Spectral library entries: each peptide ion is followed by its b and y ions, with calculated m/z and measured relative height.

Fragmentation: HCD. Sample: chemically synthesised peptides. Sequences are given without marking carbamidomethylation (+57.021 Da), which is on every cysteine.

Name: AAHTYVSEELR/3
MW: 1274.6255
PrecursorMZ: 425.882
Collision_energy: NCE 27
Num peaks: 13
175.119 130 y1+
280.140 50 b3+
288.203 240 y2+
317.164 60 y5++
365.680 20 b7++
381.188 100 b4+
417.246 440 y3+
544.251 310 b5+
546.288 360 y4+
633.320 999 y5+
643.320 140 b6+
730.352 30 b7+
732.389 30 y6+

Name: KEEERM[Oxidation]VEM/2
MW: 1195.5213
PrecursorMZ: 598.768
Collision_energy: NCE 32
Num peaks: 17
150.058 352 y1+
258.145 137 b2+
279.101 78 y2+
336.669 78 b5++
387.187 98 b3+
410.187 274 b6++
459.721 313 b7++
516.230 235 b4+
524.242 901 b8++
672.331 157 b5+
681.306 78 y5+
810.348 255 y6+
819.367 78 b6+
918.435 176 b7+
939.391 901 y7+
1047.478 137 b8+
1068.434 999 y8+

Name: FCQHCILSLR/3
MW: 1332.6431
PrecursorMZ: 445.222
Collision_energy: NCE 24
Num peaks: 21
175.119 70 y1+
244.663 20 y4++
287.116 40 b4++
288.203 40 y2+
308.106 140 b2+
367.131 170 b5++
375.235 460 y3+
381.221 50 y6++
423.673 50 b6++
436.165 20 b3+
449.750 210 y7++
480.215 10 b7++
488.319 629 y4+
513.779 110 y8++
573.224 60 b4+
593.795 999 y9++
601.403 190 y5+
733.254 70 b5+
761.434 190 y6+
846.339 50 b6+
898.493 60 y7+

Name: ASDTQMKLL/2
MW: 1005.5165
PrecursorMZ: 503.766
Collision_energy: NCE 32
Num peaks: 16
132.102 779 y1+
159.076 689 b2+
245.186 999 y2+
274.103 190 b3+
367.217 90 y6++
373.281 549 y3+
375.151 150 b4+
503.210 260 b5+
504.321 529 y4+
632.380 240 y5+
634.250 310 b6+
733.428 440 y6+
762.345 160 b7+
848.455 480 y7+
875.429 350 b8+
935.487 220 y8+

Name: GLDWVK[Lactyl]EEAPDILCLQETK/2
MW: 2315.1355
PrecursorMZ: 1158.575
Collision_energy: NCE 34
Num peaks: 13
147.113 199 y1+
171.113 400 b2+
248.160 243 y2+
286.140 999 b3+
377.203 241 y3+
472.219 740 b4+
505.262 645 y4+
571.287 628 b5+
599.293 476 b10++
618.346 704 y5+
771.404 227 b6+
900.446 86 b7+
1029.489 119 b8+

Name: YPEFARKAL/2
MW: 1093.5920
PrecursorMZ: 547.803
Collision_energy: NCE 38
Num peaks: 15
132.102 60 y1+
203.139 30 y2+
261.123 100 b2+
331.234 50 y3+
353.224 30 y6++
390.166 40 b3+
417.745 40 y7++
466.272 450 y8++
482.256 20 b8++
487.335 60 y4+
558.372 220 y5+
705.441 899 y6+
834.483 999 y7+
892.468 10 b7+
931.536 420 y8+